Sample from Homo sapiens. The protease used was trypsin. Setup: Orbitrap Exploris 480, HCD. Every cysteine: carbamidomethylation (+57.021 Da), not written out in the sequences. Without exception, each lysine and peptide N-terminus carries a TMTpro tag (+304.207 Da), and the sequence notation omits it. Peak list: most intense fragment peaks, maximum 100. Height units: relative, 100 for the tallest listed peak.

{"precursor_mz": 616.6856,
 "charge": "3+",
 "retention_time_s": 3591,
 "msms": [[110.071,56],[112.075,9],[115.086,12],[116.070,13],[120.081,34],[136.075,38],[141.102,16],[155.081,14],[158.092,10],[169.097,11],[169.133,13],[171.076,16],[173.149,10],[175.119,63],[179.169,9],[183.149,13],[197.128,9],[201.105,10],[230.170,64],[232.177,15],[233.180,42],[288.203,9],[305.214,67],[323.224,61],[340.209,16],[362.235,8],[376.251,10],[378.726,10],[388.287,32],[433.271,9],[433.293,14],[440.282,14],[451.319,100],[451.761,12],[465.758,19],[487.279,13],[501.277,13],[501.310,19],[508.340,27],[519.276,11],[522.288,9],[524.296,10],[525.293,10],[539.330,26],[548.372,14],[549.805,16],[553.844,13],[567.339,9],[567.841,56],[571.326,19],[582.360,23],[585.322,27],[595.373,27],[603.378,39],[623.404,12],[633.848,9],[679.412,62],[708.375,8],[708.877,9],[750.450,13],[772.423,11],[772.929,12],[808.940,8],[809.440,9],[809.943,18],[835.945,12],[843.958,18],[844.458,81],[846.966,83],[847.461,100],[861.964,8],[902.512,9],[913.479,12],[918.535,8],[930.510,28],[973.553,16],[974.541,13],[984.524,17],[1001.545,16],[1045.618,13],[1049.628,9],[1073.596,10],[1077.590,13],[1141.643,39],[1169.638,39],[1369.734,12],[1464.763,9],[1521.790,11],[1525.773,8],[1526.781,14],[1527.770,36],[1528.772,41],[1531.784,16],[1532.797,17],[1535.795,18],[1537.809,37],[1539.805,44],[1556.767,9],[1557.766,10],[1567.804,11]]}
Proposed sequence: GRPWEAPAPMK
Confidence: 99%
Elemental formula: C72[13C]14H136N18[15N]4O20S; Explained intensity: 26%; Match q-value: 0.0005; Protein: Filamin-binding LIM protein 1 (FBLIM1, Q8WUP2); Species: Homo sapiens
Matched peaks: {"451.319": "y1", "305.214": "intact tag", "679.412": "y3", "1141.643": "a8", "1169.638": "b8", "930.510": "b5", "585.322": "b8²⁺", "582.360": "y2", "501.310": "b2-NH3", "465.758": "b5²⁺", "984.524": "b6-NH3", "1001.545": "b6", "549.805": "b7²⁺", "340.209": "y3²⁺", "973.553": "a6", "750.450": "y4", "501.277": "b6²⁺", "913.479": "b5-NH3", "524.296": "y7²⁺", "902.512": "a5", "633.848": "b9²⁺", "362.235": "b1", "918.535": "y6"}